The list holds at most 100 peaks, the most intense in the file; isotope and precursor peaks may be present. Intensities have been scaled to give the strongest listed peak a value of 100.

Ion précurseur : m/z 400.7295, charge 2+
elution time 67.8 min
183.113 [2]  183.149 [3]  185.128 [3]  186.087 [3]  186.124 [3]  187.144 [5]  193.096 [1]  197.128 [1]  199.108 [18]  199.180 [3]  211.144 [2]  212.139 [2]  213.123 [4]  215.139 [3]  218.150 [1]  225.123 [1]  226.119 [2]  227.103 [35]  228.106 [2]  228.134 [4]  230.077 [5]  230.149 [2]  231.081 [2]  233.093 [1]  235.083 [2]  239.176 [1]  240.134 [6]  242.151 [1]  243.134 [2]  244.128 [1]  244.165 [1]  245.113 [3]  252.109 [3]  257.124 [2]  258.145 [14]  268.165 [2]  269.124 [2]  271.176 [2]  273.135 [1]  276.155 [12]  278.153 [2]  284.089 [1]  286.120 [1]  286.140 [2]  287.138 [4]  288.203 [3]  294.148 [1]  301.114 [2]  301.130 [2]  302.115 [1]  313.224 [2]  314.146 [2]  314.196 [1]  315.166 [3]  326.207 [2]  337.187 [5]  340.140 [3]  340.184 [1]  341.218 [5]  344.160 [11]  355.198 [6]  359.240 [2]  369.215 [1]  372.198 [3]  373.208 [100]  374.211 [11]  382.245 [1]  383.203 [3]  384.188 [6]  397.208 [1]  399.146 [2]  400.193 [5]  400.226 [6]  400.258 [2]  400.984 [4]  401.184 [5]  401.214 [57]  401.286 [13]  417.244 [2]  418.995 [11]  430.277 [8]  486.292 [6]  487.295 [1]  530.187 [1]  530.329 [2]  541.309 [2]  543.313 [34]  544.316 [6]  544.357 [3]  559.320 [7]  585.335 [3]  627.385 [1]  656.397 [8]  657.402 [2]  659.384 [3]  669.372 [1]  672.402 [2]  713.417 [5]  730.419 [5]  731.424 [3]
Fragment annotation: y2 (276.155) | y3 (373.208) | y4 (486.292) | y5 (543.313) | y6 (656.397) | y7 (713.417) | b3 (258.145) | b4 (315.166) | y3-H2O (355.198) | b3-H2O (240.134) | a3 (230.149) | internal LP-CO (183.149) | internal PE-CO (199.108) | internal LP (211.144) | internal PE (227.103) | internal GLG (228.134) | internal GLP (268.165) | internal LPE (340.184) | internal GLGL (341.218) | internal GLPE (397.208) | internal PE M+1 (228.106) | y3 M+1 (374.211) | y4 M+1 (487.295) | y5 M+1 (544.316) | y6 M+1 (657.402)
Leading candidate: SGLGLPEK (99%)
Modified residues: none
Theoretical neutral mass: 799.4440 Da
Share of listed intensity explained: 51%
Bonds covered: 6 of 7
Protein match: ROK family protein (CT0008, Q8KGG0)
Protein positions: 56-63
Precursor neutral mass: 799.444 Da
Order not shown by the fragments: E7-K8
Probably mixed in: GAIEAAIR (2+, m/z 400.74): b3 (242.151) | y2 (288.203) | y3 (359.240) | y4 (430.277) | y5 (559.320) | y6 (672.402)

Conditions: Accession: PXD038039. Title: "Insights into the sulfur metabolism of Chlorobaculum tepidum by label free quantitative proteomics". Organism of origin: Chlorobaculum tepidum TLS. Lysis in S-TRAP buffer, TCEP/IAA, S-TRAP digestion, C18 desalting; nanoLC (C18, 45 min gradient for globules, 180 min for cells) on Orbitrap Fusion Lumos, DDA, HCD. Experimental condition: material: whole cell lysate; time: 20 hours post incubation. Protease for the digest: trypsin. Fragmentation = HCD.